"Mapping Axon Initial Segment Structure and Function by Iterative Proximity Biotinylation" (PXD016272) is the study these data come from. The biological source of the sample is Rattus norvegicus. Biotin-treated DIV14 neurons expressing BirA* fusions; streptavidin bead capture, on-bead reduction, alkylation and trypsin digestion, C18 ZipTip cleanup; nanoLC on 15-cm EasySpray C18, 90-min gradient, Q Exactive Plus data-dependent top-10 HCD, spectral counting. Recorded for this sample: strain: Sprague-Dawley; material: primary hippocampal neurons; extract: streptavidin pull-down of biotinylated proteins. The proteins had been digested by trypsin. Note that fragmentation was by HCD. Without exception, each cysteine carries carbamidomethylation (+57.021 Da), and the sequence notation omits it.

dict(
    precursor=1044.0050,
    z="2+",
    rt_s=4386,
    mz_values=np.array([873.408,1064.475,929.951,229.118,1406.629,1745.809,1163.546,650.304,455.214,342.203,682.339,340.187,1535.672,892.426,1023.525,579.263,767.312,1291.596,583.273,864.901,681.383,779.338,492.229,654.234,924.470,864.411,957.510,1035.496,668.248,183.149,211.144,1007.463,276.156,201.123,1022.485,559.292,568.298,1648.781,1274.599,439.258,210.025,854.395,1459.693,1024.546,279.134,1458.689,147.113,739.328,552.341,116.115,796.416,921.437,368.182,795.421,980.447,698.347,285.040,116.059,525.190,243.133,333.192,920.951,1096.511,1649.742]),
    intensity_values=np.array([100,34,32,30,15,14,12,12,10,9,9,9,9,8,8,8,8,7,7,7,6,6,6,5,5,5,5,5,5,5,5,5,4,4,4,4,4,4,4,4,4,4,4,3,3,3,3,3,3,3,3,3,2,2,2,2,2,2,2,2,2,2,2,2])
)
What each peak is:
147.11	y1
183.15	LP-CO internal
201.12	a2
211.14	LP internal
229.12	b2
243.13	EL internal
276.16	y2
340.19	ELP internal
342.20	b3
439.26	b4
455.21	PLED internal
492.23	y4
552.34	b5
579.26	y5
583.27	PLEDQ internal
650.30	y6
681.38	b6
682.34	PLEDQV internal
779.34	y7
796.42	b7
864.41	y16-H2O²⁺
864.90	y16-NH3²⁺
873.41	y16²⁺
892.43	y8
920.95	y17-H2O²⁺
921.44	y17-NH3²⁺
924.47	b8
929.95	y17²⁺
1007.46	y9
1035.50	parent-NH3²⁺
1064.48	y10
1163.55	y11
1291.60	y12
1406.63	y13
1535.67	y14
1745.81	y16
Likeliest peptide: VELPLEDQVGDLEASSEEK [99%]
PTMs: none
Elemental formula: C88H143N21O37
Calculated mass: 2085.9954 Da
Observed mass: 2085.995 Da
Residues whose order the peaks leave open: V1-E2, S16-E17